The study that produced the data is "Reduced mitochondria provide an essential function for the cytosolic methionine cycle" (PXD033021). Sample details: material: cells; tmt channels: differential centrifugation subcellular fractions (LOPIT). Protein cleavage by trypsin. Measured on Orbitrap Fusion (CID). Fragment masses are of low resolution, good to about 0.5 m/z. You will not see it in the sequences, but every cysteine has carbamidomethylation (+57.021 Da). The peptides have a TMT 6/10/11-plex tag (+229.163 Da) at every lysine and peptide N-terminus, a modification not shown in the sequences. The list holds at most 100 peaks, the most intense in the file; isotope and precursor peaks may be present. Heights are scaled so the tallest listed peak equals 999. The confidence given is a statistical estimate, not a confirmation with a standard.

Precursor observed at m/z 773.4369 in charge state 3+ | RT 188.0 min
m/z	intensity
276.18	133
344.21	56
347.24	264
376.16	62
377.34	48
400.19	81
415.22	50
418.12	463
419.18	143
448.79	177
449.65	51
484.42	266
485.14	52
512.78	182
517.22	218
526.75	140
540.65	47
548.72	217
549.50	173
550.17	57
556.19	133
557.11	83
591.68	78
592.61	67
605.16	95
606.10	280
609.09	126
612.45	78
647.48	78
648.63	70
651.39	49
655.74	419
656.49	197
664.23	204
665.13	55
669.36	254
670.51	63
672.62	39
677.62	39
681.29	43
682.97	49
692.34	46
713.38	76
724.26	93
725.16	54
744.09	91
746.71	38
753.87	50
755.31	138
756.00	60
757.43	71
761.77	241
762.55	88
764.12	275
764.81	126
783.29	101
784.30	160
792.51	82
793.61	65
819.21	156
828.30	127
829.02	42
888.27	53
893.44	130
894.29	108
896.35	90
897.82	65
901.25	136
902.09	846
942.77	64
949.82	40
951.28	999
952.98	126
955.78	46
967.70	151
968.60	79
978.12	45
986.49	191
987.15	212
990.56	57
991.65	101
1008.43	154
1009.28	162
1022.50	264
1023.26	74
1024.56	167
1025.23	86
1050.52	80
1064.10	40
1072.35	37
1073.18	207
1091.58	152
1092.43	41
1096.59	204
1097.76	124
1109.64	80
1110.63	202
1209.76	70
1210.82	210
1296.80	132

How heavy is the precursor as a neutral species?
2317.289 Da. Working: subtract the proton mass 1.00728 from the m/z, then multiply by 3.

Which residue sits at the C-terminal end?
Arginine (R)

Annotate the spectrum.
b15^2 (951.28), y4 (418.12), b10^2 (655.74), b12^2 (764.12), y3 (347.24), b17^2 (1022.50), b4 (669.36), y5 (517.22), b8 (1096.59), y6 (664.23), b16^2 (986.49), y9 (1008.43), y4 M+1 (419.18), y2 (276.18), b3 (556.19), y8 (893.44), b8 M+1 (1097.76), y7 (792.51), y4-H2O (400.19), b11^2 (713.38), b9 (1209.76), b4 M+1 (670.51), b1 (344.21), y6 M+1 (665.13), a2 (415.22), b4-H2O (651.39)

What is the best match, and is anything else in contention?
NVLINLAEITDTQFVAATR
Certainty: 99%
Runners-up: none

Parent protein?
Formimidoyltransferase-cyclodeaminase (PAPYR_10839, A0ABQ8U6W1), residues 489 to 507.